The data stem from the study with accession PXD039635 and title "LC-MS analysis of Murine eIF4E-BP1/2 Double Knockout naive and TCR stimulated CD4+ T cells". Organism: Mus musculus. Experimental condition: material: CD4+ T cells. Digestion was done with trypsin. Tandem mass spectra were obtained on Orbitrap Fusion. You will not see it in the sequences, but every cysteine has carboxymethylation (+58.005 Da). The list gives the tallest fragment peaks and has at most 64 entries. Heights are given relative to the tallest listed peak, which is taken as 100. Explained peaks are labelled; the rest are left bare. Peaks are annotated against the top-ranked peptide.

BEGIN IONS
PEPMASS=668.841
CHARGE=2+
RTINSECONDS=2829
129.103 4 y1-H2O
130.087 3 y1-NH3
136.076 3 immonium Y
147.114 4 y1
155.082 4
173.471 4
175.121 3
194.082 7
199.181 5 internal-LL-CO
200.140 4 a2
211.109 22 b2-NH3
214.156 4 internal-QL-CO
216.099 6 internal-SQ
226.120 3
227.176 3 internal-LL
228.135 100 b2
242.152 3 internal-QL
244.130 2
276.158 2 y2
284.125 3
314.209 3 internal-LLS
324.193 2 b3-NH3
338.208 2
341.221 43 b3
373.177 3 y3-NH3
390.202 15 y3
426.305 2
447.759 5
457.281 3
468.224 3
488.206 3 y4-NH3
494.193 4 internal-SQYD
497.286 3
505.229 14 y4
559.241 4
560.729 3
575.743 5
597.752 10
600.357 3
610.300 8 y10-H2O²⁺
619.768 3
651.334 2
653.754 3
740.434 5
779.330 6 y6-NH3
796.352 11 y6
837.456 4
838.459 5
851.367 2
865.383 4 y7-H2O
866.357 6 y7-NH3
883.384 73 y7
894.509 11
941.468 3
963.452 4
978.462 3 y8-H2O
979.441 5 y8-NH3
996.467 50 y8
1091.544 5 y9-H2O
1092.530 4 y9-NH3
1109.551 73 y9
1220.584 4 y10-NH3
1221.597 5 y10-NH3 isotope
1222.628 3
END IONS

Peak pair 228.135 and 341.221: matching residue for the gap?
The observed gap, 113.086, agrees with the residue mass of leucine or isoleucine (L/I), 113.084.

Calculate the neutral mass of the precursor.
1335.667 Da, found by subtracting 1.00728 from the m/z and multiplying the difference by 2.

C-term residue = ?
The residue is lysine (K).

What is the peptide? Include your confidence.
VQLLSQYDNEK, secure

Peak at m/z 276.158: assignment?
It is y2 at m/z 276.158: the last 2 residues (EK), charge 1+.

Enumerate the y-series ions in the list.
y1, y2, y3, y4, y6, y7, y8 and y9.

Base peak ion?
That peak, m/z 228.135, is b2: the first 2 residues (VQ), charge 1+.